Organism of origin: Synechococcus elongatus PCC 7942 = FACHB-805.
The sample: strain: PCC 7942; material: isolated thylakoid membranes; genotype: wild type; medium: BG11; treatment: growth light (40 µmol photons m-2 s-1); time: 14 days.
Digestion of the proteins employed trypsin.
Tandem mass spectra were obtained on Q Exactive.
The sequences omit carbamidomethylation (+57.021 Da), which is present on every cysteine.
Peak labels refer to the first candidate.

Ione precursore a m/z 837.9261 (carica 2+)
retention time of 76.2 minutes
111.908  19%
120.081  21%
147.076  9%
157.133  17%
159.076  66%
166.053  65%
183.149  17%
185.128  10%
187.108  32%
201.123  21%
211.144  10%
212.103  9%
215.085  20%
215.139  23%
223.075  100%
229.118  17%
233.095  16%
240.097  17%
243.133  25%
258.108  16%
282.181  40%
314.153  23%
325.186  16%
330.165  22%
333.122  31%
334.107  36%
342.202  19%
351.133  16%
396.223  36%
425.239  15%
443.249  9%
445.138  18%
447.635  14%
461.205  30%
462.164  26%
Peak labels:
y1 +M[Oxidation]: 166.053
y2 +G: 223.075
y3 +Q: 351.133
b2 +MT: 233.095
b4 +VE: 461.205
y2-CH4SO: 159.076
y3-H2O: 333.122
y3-NH3: 334.107
y4-H2O: 462.164
b2-H2O: 215.085
b3-H2O: 314.153
internal-PIA: 282.181
internal-INP: 325.186
internal-TVE: 330.165
internal-VEL: 342.202
internal-NPIA: 396.223
internal-TVEL: 443.249
Rank 1: MTVELINPIAIEQGM[Oxidation] (fairly high, 90%)
Mods: oxidation on M15; Elemental formula: C72H123N17O24S2; Matched intensity: 65%; Protein: Elongation factor Tu (tuf, P33171); Measured neutral mass: 1673.838 Da; Cleavage: one end was not made by the enzyme